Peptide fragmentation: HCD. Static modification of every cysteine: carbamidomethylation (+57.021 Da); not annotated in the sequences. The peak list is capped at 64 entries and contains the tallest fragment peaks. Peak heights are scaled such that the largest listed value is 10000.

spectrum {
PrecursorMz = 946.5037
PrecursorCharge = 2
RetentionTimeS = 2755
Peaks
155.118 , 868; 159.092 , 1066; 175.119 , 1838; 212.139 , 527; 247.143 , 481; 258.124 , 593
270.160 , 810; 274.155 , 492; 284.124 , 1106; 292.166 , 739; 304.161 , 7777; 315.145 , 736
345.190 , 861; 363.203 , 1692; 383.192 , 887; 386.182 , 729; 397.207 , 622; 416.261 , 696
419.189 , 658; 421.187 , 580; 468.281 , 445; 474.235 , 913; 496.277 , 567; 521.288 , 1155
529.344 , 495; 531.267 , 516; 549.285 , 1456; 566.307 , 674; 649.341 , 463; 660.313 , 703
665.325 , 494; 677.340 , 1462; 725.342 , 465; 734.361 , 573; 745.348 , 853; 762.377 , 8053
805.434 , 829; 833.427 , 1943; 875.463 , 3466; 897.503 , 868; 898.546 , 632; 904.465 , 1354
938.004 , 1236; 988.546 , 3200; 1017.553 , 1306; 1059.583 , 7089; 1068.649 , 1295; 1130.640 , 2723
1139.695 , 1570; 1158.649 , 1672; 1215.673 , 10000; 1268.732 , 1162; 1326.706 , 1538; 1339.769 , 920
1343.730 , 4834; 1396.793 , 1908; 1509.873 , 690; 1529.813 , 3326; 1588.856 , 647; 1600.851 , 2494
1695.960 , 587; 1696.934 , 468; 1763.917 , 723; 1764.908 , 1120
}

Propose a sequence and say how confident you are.
- KYAWQGVALLPFVDER | 99%

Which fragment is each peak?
[(175.119, "y1"), (304.161, "y2"), (419.189, "y3"), (665.325, "y5"), (762.377, "y6"), (875.463, "y7"), (988.546, "y8"), (1059.583, "y9"), (1158.649, "y10"), (1215.673, "y11"), (1343.730, "y12"), (1529.813, "y13"), (1600.851, "y14"), (1763.917, "y15"), (292.166, "b2"), (363.203, "b3"), (549.285, "b4"), (677.340, "b5"), (734.361, "b6"), (833.427, "b7"), (904.465, "b8"), (1017.553, "b9"), (1130.640, "b10"), (1588.856, "b14"), (745.348, "y6-NH3"), (521.288, "y9-H2O^2+"), (1326.706, "y12-NH3"), (274.155, "b2-H2O"), (345.190, "b3-H2O"), (531.267, "b4-H2O"), (660.313, "b5-NH3"), (649.341, "a5"), (805.434, "a7"), (247.143, "int FV"), (258.124, "int AW"), (315.145, "int WQ"), (386.182, "int AWQ"), (421.187, "int YAW"), (159.092, "immonium W"), (1764.908, "y15 iso1")]

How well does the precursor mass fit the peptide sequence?
Theoretical m/z = 946.5069, thus error = -3.4 ppm.

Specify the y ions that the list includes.
y1, y2, y3, y5, y6, y7, y8, y9, y10, y11, y12, y13, y14 and y15.

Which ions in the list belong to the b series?
b2, b3, b4, b5, b6, b7, b8, b9, b10 and b14.